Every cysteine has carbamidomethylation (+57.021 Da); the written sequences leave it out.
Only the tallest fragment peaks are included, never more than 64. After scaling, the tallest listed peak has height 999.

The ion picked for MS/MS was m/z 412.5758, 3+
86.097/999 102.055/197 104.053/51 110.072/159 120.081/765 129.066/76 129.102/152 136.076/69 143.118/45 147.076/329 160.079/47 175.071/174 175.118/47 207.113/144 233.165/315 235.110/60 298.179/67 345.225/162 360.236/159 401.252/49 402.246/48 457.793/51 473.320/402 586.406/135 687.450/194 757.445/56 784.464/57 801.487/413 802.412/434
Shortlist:
#1 SSFINTLLGRK, 0.99
Mods: none; Theoretical neutral mass: 1234.7034 Da; Matched intensity: 70%; Cleavages seen: 7 of 10; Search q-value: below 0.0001; From protein: Probable GTP-binding protein EngB (engB, Q8DUH9); Taxon: Streptococcus mutans; Measured neutral mass: 1234.706 Da; Order taken from the database: G9-K11
Assignments:
86.097 immonium L/I
120.081 immonium F
129.102 y1-H2O
147.076 a2
175.071 b2
207.113 int(SF-CO)
235.110 int(SF)
360.236 y3
401.252 y7²⁺
457.793 y8²⁺
473.320 y4
586.406 y5
687.450 y6
784.464 y7-NH3
801.487 y7

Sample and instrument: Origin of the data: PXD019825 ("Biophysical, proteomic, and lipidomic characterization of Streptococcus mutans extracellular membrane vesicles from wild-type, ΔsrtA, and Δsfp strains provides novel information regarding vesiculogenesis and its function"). Taxon: Streptococcus mutans serotype C. Experimental condition: material: cytoplasmic membrane; medium: Terleckyj defined medium; genotype: srtA deletion. The protease used was trypsin. Acquired on Q Exactive HF.